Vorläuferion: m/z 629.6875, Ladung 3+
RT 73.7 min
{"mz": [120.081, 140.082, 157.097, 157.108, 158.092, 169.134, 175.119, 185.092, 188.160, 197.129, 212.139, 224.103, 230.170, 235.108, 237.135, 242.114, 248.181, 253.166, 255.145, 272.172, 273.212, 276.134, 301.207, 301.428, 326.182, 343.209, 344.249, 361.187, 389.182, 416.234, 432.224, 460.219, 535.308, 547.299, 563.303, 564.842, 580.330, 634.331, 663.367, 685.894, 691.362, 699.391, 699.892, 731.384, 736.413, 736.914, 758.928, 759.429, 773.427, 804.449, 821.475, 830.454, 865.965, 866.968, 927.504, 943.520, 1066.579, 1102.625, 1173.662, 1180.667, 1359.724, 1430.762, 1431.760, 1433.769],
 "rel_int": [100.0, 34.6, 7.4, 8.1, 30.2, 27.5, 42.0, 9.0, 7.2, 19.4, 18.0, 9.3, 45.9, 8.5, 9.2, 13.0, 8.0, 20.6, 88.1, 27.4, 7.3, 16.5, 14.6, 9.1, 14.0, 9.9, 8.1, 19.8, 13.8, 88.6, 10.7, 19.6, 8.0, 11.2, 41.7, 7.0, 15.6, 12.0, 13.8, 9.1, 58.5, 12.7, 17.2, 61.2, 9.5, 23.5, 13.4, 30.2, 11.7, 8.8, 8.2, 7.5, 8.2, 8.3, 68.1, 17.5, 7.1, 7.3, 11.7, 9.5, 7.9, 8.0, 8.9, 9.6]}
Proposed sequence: [TMT6plex]-ADFQLRPVPSGFAPR
Chance of being right: 99%
Calculated monoisotopic mass: 1886.0366 Da
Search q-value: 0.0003
Protein's organism: Mus musculus
Peaks accounted for: y1 +R (175.119), y2 +P (272.172), y3 +A (343.209), y5 +GF (547.299), y6 +S (634.331), y7 +P (731.384), y8 +V (830.454), y9 +P (927.504), y13^2 (736.413), b1 +[TMT6plex]-A (301.207), b2 +D (416.234), b3 +F (563.303), b4 +Q (691.362), b5 +L (804.449), b11^2 (699.391), y1-18 (157.108), y1-17 (158.092), y2-17 (255.145), y3-17 (326.182), y10-17 (1066.579), b6-17 (943.520), a1 (273.212), a3 (535.308), a4 (663.367), PS-28 internal (157.097), PV-28 internal (169.134), PS internal (185.092), PV internal (197.129), PSG-18 internal (224.103), PSG internal (242.114), FQ internal (276.134), PSGF internal (389.182), PSGFA internal (460.219), Imm-F (120.081), whole tag (230.170), b11^2 isotope (699.892)

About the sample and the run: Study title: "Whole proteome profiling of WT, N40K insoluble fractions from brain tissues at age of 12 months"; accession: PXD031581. Species: Mus musculus. The sample: run type: fraction series; material: hippocampus; time: 12 months of age; extract: RIPA-insoluble fraction (8 M urea, 2% SDS); tmt mix: wild type and N40K transgenic; fraction: 15. Enzyme used for proteolysis: trypsin. Spectra were recorded on Q Exactive HF using HCD fragmentation.